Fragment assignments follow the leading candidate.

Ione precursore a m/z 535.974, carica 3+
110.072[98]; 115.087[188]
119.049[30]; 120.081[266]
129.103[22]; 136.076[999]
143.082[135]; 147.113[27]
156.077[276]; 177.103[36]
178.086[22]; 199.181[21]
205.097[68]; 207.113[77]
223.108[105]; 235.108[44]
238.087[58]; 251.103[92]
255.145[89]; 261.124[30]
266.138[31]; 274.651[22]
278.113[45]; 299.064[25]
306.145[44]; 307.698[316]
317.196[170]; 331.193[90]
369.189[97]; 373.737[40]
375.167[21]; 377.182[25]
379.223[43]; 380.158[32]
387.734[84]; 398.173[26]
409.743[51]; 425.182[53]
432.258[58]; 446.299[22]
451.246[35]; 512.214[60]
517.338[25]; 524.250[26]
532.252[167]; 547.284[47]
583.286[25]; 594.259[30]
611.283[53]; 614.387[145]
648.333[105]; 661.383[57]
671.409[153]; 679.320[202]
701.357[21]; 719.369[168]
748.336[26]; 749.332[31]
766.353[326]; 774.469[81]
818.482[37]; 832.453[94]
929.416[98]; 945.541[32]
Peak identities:
m/z 110.072: immonium H
m/z 266.138: b5-NH3 2+
m/z 274.651: b5 2+
m/z 331.193: b6 2+
m/z 379.223: b7-NH3 2+
m/z 387.734: b7 2+
m/z 432.258: y4
m/z 451.246: b4
m/z 547.284: y5
m/z 648.333: y6
m/z 661.383: b6
m/z 701.357: y7-H2O
m/z 719.369: y7
m/z 774.469: b7
m/z 832.453: y8
m/z 945.541: y9
Proposed sequence: HGK[+57.0215]APILIATDVASR [45%]; else H[+57.0215]GKAPILIATDVASR [15%]; else [+57.0215]-HGKAPILIATDVASR [10%]

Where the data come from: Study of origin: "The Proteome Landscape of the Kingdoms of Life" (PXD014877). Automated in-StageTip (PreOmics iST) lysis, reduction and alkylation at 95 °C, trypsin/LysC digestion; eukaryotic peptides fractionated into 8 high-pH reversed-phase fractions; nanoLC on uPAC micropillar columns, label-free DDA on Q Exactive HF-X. Recorded for this sample: organism: Gallus gallus; fraction: high-pH fraction 7. enzyme=trypsin. Fragmentation mode: HCD.